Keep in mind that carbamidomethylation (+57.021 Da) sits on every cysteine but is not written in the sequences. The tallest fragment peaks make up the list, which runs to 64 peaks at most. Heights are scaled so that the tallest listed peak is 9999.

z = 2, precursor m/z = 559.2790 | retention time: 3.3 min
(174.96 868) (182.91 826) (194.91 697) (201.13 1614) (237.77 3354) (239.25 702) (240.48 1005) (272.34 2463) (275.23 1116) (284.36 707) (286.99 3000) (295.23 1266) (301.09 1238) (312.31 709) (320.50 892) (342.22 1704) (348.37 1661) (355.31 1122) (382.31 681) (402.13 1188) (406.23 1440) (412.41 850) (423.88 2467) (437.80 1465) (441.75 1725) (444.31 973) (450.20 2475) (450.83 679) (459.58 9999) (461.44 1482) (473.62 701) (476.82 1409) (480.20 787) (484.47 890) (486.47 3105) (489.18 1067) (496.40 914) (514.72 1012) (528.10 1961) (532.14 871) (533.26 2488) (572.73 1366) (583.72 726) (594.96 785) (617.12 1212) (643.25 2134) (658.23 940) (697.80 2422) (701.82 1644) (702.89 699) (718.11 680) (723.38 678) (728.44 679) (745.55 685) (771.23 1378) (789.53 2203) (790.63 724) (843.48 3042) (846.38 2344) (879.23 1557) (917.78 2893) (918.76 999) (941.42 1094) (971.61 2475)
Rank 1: AEAGAEKGEQK (99%)
Mods: none; Molecular formula: C45H76N14O19; Calculated monoisotopic mass: 1116.5411 Da; Precursor mass error: +2.1 ppm; Share of listed intensity explained: 40%; Species: Bos taurus; Precursor neutral mass: 1116.543 Da
Marked peaks: b(2) = 201.13 | b(3) = 272.34 | y(2) = 275.23 | b(4)-NH3 = 312.31 | b(5)-H2O = 382.31 | y(8)^2+ = 423.88 | y(4)-NH3 = 444.31 | y(9)^2+ = 459.58 | y(4) = 461.44 | b(10)^2+ = 486.47 | y(7) = 789.53 | y(7) M+1 = 790.63 | b(9) = 843.48 | y(8) = 846.38 | y(9) = 917.78 | y(9) M+1 = 918.76 | b(10) = 971.61

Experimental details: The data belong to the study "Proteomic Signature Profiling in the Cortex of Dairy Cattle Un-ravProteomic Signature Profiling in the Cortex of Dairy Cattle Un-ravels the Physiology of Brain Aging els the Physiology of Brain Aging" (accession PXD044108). Species sampled: Bos taurus. The sample: material: brain cortex; health: healthy; treatment: aged (16-24 years). The protease used was trypsin. Which instrument and fragmentation? LTQ Orbitrap and CID. The fragment scans are low resolution (about ±0.5 m/z).